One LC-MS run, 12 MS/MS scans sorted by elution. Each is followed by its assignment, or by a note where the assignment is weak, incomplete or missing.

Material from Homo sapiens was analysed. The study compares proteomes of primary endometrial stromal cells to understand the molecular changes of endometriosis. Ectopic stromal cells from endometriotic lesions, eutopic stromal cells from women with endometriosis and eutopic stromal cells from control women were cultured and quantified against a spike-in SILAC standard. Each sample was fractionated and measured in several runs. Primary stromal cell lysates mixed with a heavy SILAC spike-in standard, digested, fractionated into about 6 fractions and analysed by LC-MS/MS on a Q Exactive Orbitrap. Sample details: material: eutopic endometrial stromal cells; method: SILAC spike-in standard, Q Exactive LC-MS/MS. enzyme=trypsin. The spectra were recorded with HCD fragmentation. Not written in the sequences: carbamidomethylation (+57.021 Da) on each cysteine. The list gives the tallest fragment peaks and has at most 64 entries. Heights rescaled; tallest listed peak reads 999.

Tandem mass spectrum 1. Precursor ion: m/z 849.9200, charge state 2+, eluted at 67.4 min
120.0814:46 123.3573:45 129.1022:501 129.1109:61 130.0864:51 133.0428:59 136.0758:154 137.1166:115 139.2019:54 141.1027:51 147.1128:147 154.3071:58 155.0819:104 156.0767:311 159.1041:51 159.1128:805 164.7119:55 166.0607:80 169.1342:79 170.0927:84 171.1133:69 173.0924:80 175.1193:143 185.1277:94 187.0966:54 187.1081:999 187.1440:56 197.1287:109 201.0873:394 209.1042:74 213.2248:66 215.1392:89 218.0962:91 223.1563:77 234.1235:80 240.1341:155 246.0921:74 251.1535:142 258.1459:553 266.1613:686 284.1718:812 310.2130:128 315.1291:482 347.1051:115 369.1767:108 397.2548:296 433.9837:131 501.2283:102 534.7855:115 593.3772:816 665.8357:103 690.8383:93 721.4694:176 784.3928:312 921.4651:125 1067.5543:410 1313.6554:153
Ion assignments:
y1 +K	147.1128
y2 +H	284.1718
y3 +I	397.2548
y5 +PV	593.3772
y6 +K	721.4694
y9 +GCE	1067.5543
b2 +SV	187.1081
b3 +A	258.1459
b5 +EN	501.2283
y1-H2O	129.1022
y1-NH3	130.0864
y2-H2O	266.1613
b3-H2O	240.1341
b4-H2O	369.1767
a2	159.1128
int PV-CO	169.1342
int VA	171.1133
int AE-CO	173.0924
int PV	197.1287
int AE	201.0873
int NM-CO	218.0962
int NM	246.0921
int PVI	310.2130
int AEN	315.1291
int GCE	347.1051
imm C(cam)	133.0428
Proposed sequence: SVAENMGCEKPVIHK [0.99]
Monoisotopic mass: 1697.8229 Da
Bond coverage: 9 of 14
Source protein: Ubiquitin carboxyl-terminal hydrolase 53 (USP53, Q70EK8)

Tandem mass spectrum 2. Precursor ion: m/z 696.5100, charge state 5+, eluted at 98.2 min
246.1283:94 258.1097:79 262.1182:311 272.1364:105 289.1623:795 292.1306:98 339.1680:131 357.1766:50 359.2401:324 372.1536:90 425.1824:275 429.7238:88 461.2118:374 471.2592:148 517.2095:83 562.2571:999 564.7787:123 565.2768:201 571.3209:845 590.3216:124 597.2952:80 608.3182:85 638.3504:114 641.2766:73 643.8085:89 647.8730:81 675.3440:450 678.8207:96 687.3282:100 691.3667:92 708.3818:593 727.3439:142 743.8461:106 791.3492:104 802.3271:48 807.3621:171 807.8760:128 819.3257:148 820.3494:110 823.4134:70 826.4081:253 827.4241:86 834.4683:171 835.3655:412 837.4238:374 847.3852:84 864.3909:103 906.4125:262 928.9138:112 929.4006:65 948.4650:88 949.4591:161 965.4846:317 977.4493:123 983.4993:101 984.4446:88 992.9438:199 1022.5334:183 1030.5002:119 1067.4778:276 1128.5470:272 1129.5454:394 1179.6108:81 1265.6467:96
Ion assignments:
y2 +NR	289.1623
y4 +GD	461.2118
y5 +T	562.2571
y6 +I	675.3440
y7 +C	835.3655
y8 +A	906.4125
y9 +A	977.4493
b5	471.2592
b6 +H	608.3182
b10	1030.5002
b11^2 +Y	597.2952
b12^2 +Y	678.8207
b14^2 +EQ	807.3621
b15^2 +N	864.3909
b16^2 +E	928.9138
b17^2 +Q	992.9438
y2-NH3	272.1364
b17-NH3^2	984.4446
int PTGT	357.1766
int EQN	372.1536
int PTGTC	517.2095
Proposed sequence: KAAEAHVDAHYYEQNEQPTGTCAACITGDNR selected as M+1 [0.90]
Monoisotopic mass: 3476.5110 Da
Bond coverage: 16 of 30
Source protein: Adenosine kinase (ADK, P55263)

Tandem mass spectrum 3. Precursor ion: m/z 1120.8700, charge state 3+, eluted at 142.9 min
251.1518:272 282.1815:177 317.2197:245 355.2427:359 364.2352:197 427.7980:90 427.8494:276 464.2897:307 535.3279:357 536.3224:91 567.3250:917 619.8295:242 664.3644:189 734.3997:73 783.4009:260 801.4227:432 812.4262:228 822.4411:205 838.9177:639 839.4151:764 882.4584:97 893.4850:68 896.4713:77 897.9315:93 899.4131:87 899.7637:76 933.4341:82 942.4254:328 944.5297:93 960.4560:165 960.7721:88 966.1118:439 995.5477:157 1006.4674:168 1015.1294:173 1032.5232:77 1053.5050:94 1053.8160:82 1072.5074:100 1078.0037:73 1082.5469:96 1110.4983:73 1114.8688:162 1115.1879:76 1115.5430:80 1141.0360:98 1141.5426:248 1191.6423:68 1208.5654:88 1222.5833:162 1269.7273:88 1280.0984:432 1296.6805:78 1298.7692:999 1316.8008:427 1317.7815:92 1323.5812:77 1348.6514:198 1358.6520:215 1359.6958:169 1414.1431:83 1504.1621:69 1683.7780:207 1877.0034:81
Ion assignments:
y3 +LGK	317.2197
y4 +F	464.2897
y5 +A	535.3279
y6 +E	664.3644
y7 +H	801.4227
y14	1683.7780
b3 +VVR	355.2427
b5 +PD	567.3250
b7 +SE	783.4009
b8 +L	896.4713
b10 +GE	1082.5469
b11^2 +R	619.8295
b15^2	838.9177
b20^2	1141.0360
b21^2 +Y	1222.5833
b22^2 +D	1280.0984
y8-NH3	899.4131
p-NH3^3	1114.8688
b15^2+i	839.4151
b20^2+i	1141.5426
Proposed sequence: VVRPDSELGERPPEDNQSFQYDHEAFLGK selected as M+1 [0.85]
Monoisotopic mass: 3358.5854 Da
Bond coverage: 14 of 28
Source protein: Reticulocalbin-1 (RCN1, Q15293)

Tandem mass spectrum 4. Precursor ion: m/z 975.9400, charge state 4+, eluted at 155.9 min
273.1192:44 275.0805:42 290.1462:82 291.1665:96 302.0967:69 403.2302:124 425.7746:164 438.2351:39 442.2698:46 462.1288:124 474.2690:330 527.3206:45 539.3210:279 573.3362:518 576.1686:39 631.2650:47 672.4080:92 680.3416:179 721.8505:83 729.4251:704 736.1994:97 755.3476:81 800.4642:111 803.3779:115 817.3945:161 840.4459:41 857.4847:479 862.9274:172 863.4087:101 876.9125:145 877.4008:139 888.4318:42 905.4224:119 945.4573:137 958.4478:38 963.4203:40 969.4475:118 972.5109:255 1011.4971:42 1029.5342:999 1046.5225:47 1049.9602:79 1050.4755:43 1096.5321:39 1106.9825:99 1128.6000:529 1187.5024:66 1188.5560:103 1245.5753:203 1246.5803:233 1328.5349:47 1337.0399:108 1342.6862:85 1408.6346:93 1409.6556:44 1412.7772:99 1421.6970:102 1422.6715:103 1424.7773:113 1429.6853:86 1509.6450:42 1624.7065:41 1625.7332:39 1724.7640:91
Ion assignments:
y2 +DR	290.1462
y3 +L	403.2302
y4 +A	474.2690
y5 +V	573.3362
y6 +V	672.4080
y7 +G	729.4251
y8 +A	800.4642
y9 +G	857.4847
y10 +D	972.5109
y11 +G	1029.5342
y12 +V	1128.6000
y14 +DV	1342.6862
y34^3	1187.5024
b13^2	721.8505
b14^2 +Y	803.3779
b15^2 +F	876.9125
b16^2 +G	905.4224
b18^2 +Q(deam)C	1049.9602
b20^2 +GG	1106.9825
y2-NH3	273.1192
b24-H2O^2	1328.5349
int CGG	275.0805
int GED	302.0967
int CGED	462.1288
Proposed sequence: KLVHDMNHPPSGEYFGQ(deam)CGGCGEDVVGDGAGVVALDR [0.55] / KLVHDMNHPPSGEYFGQCGGCGEDVVGDGAGVVALDR selected as M+1 [0.45]
Source protein: Thyroid receptor-interacting protein 6 (TRIP6, Q15654)

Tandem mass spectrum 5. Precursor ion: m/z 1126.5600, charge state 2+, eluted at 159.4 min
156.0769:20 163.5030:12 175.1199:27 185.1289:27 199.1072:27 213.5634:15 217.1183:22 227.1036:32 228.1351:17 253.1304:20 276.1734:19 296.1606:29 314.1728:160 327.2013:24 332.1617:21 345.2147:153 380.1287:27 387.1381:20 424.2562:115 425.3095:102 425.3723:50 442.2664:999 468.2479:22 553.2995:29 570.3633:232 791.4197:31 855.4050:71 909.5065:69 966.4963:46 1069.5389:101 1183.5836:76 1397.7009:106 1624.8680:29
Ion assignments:
y3 +PTK	345.2147
y4 +P	442.2664
y8	909.5065
y12	1397.7009
b2 +KF	276.1734
b7	855.4050
b9 +TL	1069.5389
b10 +N	1183.5836
y3-H2O	327.2013
y4-H2O	424.2562
y5-NH3	553.2995
int PT	199.1072
int PE	227.1036
int LN	228.1351
int PPT	296.1606
int MVT	332.1617
int TM(ox)M	380.1287
int PELQ	468.2479
Proposed sequence: KFTTM(ox)MVTLNCPELQPPTK [0.55] / KFTTMM(ox)VTLNCPELQPPTK [0.35]
Source protein: Gremlin-1 (GREM1, O60565)

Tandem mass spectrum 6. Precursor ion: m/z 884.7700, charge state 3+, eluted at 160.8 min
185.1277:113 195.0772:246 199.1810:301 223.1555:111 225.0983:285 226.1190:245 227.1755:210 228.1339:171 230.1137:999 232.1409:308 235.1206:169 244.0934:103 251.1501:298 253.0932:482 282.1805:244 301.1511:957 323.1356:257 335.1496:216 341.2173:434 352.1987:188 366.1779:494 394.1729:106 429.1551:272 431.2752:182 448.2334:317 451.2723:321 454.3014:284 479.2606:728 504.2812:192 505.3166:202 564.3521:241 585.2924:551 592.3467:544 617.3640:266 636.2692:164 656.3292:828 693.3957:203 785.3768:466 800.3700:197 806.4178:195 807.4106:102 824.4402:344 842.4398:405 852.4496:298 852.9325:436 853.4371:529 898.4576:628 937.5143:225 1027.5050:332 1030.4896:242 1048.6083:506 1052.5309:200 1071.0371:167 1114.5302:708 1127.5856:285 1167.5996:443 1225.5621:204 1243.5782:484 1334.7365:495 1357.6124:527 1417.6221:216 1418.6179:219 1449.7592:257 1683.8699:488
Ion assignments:
y2 +CR	335.1496
y3 +L	448.2334
y4 +H	585.2924
y5 +A	656.3292
y6 +E	785.3768
y7 +L	898.4576
y8 +E	1027.5050
y9 +S	1114.5302
y10 +E	1243.5782
y11 +N	1357.6124
y13^2 +NK	800.3700
y17^2	1030.4896
b2 +IL	227.1755
b4 +DH	479.2606
b5 +L	592.3467
b6 +T	693.3957
b7 +M	824.4402
b8 +I	937.5143
b9 +D	1052.5309
y10-H2O	1225.5621
b7-H2O	806.4178
a2	199.1810
a5	564.3521
int HLT	352.1987
int LDH	366.1779
Proposed sequence: ILDHLTMIDNKNESELEAHLCR selected as M+1 [0.90]
Monoisotopic mass: 2650.2843 Da
Bond coverage: 17 of 21
Source protein: Cytoskeleton-associated protein 5 (CKAP5, Q14008)

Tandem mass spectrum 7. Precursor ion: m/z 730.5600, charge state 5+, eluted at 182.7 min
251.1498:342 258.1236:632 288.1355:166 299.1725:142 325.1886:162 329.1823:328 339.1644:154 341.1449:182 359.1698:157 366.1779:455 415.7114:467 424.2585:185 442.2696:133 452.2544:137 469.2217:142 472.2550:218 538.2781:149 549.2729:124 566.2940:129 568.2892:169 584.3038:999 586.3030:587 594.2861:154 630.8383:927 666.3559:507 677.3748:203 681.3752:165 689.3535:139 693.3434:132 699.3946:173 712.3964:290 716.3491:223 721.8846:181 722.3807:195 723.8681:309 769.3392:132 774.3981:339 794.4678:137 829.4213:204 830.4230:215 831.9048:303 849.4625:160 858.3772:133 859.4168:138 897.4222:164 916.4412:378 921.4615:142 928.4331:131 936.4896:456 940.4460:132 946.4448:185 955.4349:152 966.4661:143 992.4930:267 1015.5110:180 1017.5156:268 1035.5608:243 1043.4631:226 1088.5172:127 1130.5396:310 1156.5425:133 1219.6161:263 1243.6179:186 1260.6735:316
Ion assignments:
y6	584.3038
y7 +K	712.3964
y8 +H	849.4625
y9 +S	936.4896
y10 +V	1035.5608
y12 +PQ	1260.6735
y12^2	630.8383
y13^2 +A	666.3559
y14^2 +D	723.8681
y15^2 +T	774.3981
y16^2 +D	831.9048
y17^2 +M	897.4222
b2 +AW	258.1236
b3 +T	359.1698
b5 +QV	586.3030
b6 +L	699.3946
y6-H2O	566.2940
y18-NH3^2	946.4448
b4-H2O	469.2217
b5-H2O	568.2892
b6-H2O	681.3752
b7-H2O	794.4678
int WT	288.1355
int LGQ	299.1725
int PQV	325.1886
int TQV	329.1823
int PGGE	341.1449
int PQVSHK	677.3748
Proposed sequence: AWTQVLLGQAEDKAEVDMDTDAPQVSHKPGGEPK selected as M+1 [0.90]
Monoisotopic mass: 3646.7573 Da
Bond coverage: 15 of 33
Source protein: Cytoplasmic dynein 1 heavy chain 1 (DYNC1H1, Q14204)

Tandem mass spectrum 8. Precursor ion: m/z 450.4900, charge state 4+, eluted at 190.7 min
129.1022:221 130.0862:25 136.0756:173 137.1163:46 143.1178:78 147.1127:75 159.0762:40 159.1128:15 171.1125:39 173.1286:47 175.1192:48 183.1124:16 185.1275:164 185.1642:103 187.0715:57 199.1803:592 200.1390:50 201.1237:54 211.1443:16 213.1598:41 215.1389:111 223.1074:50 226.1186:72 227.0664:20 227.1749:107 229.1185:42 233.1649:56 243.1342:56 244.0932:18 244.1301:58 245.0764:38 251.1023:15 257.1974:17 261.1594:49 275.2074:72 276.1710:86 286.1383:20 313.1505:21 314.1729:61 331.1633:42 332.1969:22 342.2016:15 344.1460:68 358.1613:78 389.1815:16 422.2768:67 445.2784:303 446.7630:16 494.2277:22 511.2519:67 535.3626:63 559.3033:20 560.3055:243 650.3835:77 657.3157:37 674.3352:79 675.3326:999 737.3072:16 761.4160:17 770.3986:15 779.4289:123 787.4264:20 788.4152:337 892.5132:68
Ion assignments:
y1 +K	147.1127
y2 +K	275.2074
y3 +F	422.2768
y4 +I	535.3626
y5 +D	650.3835
y6 +E	779.4289
y7 +L	892.5132
y7^2	446.7630
b2 +DK	244.1301
b3 +S	331.1633
b4 +Y	494.2277
b6 +QD	737.3072
y1-H2O	129.1022
y1-NH3	130.0862
y2-H2O	257.1974
y6-H2O	761.4160
b2-H2O	226.1186
b3-H2O	313.1505
imm Y	136.0756
Proposed sequence: DKSYQDAVLEDIFKK [0.90]
Monoisotopic mass: 1797.9149 Da
Bond coverage: 11 of 14
Source protein: Peptidyl-prolyl cis-trans isomerase FKBP7 (FKBP7, Q9Y680)

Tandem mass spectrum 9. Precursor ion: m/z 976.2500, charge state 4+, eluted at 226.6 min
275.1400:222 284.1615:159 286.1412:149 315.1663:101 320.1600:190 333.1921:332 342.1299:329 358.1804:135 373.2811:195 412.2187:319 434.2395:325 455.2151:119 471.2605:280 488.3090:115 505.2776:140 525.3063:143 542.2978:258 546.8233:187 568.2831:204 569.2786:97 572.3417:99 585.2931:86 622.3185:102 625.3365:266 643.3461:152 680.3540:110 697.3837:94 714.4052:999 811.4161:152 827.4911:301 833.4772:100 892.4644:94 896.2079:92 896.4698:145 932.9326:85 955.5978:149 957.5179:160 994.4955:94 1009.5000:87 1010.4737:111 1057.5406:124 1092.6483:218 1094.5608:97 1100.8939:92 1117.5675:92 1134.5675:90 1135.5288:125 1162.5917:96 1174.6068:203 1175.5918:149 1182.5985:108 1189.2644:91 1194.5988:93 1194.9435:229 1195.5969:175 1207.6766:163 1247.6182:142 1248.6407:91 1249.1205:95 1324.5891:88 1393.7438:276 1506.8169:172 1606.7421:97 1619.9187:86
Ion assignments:
y3 +ILK	373.2811
y4 +D	488.3090
y6 +PE	714.4052
y7 +I	827.4911
y8 +K	955.5978
y9 +H	1092.6483
y9^2	546.8233
y10 +D	1207.6766
y11 +W	1393.7438
y11^2	697.3837
y12 +L	1506.8169
y13 +I	1619.9187
y20^2	1174.6068
y27^3	1057.5406
y31^3	1194.5988
y31^4	896.2079
b3 +TAF	320.1600
b6-H2O	585.2931
int PSV	284.1615
int VDA	286.1412
int SVQ	315.1663
int PED	342.1299
int PSVQ	412.2187
int IPED	455.2151
int PSVQI	525.3063
y31^3+i	1194.9435
Proposed sequence: TAFPSVQINTEEHVDAADQEVILWDHKIPEDILK selected as M+1 [0.80] / TAFPSVQIN(deam)TEEHVDAADQEVILWDHKIPEDILK [0.05]
Source protein: Golgi-resident adenosine 3',5'-bisphosphate 3'-phosphatase (BPNT2, Q9NX62)

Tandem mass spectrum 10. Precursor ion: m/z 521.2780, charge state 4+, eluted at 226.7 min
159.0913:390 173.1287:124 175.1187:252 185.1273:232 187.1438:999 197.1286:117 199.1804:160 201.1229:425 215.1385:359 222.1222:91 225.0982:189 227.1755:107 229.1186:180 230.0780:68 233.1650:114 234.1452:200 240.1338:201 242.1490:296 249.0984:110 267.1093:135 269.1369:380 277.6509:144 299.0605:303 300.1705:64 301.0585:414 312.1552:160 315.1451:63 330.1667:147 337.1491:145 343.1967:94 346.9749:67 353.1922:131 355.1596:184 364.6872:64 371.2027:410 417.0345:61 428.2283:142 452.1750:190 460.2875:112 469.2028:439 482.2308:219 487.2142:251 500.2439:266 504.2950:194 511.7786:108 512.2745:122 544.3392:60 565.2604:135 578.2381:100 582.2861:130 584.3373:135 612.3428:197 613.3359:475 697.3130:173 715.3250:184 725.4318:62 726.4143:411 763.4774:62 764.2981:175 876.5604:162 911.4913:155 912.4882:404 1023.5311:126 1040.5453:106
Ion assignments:
y2 +SK	234.1452
y3 +H	371.2027
y4 +Q(deam)	500.2439
y5 +I	613.3359
y6 +L	726.4143
y7 +W	912.4882
y8 +Q	1040.5453
b4	487.2142
b6 +ID	715.3250
y3-H2O	353.1922
y4-H2O	482.2308
y8-NH3	1023.5311
y8-H2O^2	511.7786
y8-NH3^2	512.2745
b2-H2O	240.1338
b3-H2O	355.1596
b4-H2O	469.2028
b5-H2O	582.2861
b6-H2O	697.3130
int DIT-H2O	312.1552
int DIT	330.1667
int TLQ	343.1967
int LQW	428.2283
imm W	159.0913
Proposed sequence: EKDNIDITLQWLIQ(deam)HSK [0.99]
Monoisotopic mass: 2081.0793 Da
Bond coverage: 9 of 16

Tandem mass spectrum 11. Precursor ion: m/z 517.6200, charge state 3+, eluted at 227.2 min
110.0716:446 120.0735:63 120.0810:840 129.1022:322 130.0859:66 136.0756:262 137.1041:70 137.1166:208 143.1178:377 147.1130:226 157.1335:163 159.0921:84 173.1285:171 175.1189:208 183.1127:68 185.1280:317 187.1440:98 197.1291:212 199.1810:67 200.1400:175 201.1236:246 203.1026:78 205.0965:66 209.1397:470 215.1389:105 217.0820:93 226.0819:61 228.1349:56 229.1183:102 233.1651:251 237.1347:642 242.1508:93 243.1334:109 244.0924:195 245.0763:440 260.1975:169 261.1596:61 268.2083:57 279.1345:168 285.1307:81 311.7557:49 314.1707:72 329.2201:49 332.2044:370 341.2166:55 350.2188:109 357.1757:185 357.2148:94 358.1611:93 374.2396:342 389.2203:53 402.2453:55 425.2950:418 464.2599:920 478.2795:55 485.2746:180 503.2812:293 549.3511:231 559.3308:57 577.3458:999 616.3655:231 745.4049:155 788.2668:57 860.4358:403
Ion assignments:
y1 +K	147.1130
y2 +I	260.1975
y3 +N	374.2396
y4 +E	503.2812
y5 +I	616.3655
y6 +E	745.4049
y7 +D	860.4358
b2 +HV	237.1347
b3 +L	350.2188
b4 +N	464.2599
b5 +L	577.3458
y1-H2O	129.1022
y1-NH3	130.0859
y3-NH3	357.2148
y4-H2O	485.2746
b3-H2O	332.2044
b5-H2O	559.3308
a2	209.1397
a5	549.3511
int LN-CO	200.1400
int LD-CO	201.1236
int EI-CO	215.1389
int DE-CO	217.0820
int EN-H2O	226.0819
int LN	228.1349
int LD	229.1183
int EI	243.1334
int EN	244.0924
int DE	245.0763
int LNL	341.2166
int IEN	357.1757
int LDE	358.1611
imm H	110.0716
Proposed sequence: HVLNLLDEIENIK selected as M+1 [0.90]
Monoisotopic mass: 1548.8512 Da
Bond coverage: 11 of 12
Source protein: Exocyst complex component 4 (EXOC4, Q96A65)

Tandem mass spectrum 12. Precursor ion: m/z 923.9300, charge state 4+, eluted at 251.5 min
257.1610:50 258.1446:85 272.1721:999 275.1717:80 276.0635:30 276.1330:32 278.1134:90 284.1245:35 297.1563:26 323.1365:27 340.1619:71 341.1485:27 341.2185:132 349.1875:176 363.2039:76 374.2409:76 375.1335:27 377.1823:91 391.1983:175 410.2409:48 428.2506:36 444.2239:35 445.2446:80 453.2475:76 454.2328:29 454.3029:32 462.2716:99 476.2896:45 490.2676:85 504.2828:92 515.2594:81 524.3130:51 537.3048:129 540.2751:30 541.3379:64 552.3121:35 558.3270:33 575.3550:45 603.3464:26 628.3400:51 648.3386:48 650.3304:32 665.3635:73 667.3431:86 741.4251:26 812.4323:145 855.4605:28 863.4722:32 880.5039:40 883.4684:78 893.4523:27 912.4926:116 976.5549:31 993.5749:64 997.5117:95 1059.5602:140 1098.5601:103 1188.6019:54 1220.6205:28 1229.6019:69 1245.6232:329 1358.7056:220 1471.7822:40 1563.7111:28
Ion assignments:
y2 +QK	275.1717
y3 +V	374.2409
y4 +Y	537.3048
y5 +Q	665.3635
y6 +F	812.4323
y7 +A	883.4684
y8 +N	997.5117
y9 +T	1098.5601
y10 +M	1229.6019
b3 +LLN	341.2185
b4 +L	454.3029
b5 +S	541.3379
b9	993.5749
y2-H2O	257.1610
y2-NH3	258.1446
y5-NH3	648.3386
b5-NH3	524.3130
b8-NH3	863.4722
b9-NH3	976.5549
int GGY	278.1134
int PQN	340.1619
int VDC	375.1335
int QYV	391.1983
int LNLS	428.2506
int PQNL	453.2475
int PQNLV	552.3121
int PQNLVD	667.3431
Proposed sequence: LLNLSPQNLVDCVSENDGCGGGYMTNAFQYVQK selected as M+1 [0.85]
Monoisotopic mass: 3690.6753 Da
Bond coverage: 13 of 32
Source protein: Cathepsin K (CTSK, P43235)